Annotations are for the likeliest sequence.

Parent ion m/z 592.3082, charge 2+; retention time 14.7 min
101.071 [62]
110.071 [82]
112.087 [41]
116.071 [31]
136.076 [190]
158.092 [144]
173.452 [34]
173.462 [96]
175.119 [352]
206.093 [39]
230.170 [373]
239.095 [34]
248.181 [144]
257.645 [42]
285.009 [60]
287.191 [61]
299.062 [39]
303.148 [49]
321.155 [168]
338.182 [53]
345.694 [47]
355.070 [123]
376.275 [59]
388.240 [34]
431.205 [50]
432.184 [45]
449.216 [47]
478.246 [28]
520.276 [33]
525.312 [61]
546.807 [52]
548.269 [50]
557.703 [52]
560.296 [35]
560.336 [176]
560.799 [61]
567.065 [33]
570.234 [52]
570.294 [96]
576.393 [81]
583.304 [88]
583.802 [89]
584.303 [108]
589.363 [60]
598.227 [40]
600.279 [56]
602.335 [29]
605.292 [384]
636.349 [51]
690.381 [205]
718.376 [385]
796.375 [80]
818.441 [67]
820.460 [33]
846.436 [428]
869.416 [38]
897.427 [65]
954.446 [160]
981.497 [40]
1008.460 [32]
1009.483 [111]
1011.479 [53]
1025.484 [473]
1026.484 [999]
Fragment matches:
b6	846.44
b5	718.38
b4	605.29
tag ion	230.17
y1	175.12
a5	690.38
imm(Y)	136.08
y2-NH3	321.16
y1-NH3	158.09
p-NH3²⁺ isotope	584.30
p-NH3²⁺	583.80
p-H2O²⁺	583.30
y6	796.38
a6	818.44
y7	897.43
imm(Q)	101.07
b1	287.19
y2	338.18
y5	636.35
b3	548.27
y7²⁺	449.22
imm(R-NH3)	112.09
b2	388.24
a3	520.28
Top hit: (tmt)-GTC(cam)GIQYR [near certain]
Modifications: a TMT 6/10/11-plex tag on the N-terminus and carbamidomethylation on C3; Calculated monoisotopic mass: 1182.6018 Da; Explained intensity: 48%; Bonds covered: 7 of 7; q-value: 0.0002; Protein: DNA-directed RNA polymerase II subunit RPB2 (POLR2B, P30876); Stretches of unproven order: none

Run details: The sample comes from Homo sapiens. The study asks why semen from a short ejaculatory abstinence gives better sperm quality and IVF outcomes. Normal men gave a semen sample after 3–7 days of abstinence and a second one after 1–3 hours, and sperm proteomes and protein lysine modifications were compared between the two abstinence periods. Recorded for this sample: material: sperm from semen; clinical group: normal. Proteolysis was carried out with trypsin. MS instrument: Orbitrap Fusion | fragmentation: HCD.